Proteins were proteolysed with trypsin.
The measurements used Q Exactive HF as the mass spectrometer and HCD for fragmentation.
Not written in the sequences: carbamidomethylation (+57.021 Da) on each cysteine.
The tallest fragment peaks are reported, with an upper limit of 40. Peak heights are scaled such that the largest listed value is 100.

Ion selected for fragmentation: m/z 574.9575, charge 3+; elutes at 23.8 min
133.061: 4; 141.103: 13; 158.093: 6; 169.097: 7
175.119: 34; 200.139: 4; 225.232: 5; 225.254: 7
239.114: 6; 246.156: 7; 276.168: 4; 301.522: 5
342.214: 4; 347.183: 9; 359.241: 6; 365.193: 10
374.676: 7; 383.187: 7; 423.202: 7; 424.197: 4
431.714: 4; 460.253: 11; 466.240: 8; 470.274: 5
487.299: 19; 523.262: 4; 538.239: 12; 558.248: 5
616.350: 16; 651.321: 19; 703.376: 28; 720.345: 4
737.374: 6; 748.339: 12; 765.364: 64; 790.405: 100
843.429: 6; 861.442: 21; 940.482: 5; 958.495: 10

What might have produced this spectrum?
1) NLHTGQNPASSEQLAR, probability 0.99

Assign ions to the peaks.
790.405 -> y7, 765.364 -> b7, 175.119 -> y1, 703.376 -> y6, 861.442 -> y8, 487.299 -> y4, 651.321 -> b6, 141.103 -> internal PA-CO, 748.339 -> b7-NH3, 958.495 -> y9, 365.193 -> b3, 347.183 -> b3-H2O, 466.240 -> b4, 169.097 -> internal PA, 423.202 -> b8-NH3^2, 383.187 -> b7^2, 246.156 -> y2, 374.676 -> b7-NH3^2, 737.374 -> a7, 158.093 -> y1-NH3, 843.429 -> y8-H2O, 359.241 -> y3, 239.114 -> internal HT, 940.482 -> y9-H2O, 470.274 -> y4-NH3, 431.714 -> b8^2, 342.214 -> y3-NH3, 523.262 -> b5, 424.197 -> internal HTGQ, 200.139 -> a2

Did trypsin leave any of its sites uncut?
It has none.

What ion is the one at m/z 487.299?
mz=487.299; ion=y4; description=the last 4 residues (QLAR), charge 1+

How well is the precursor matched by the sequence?
The expected m/z is 574.9554, making the error +3.6 ppm.

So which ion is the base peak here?
The peak at m/z 790.405 is assigned to y7, which represents the last 7 residues (SSEQLAR), charge 1+.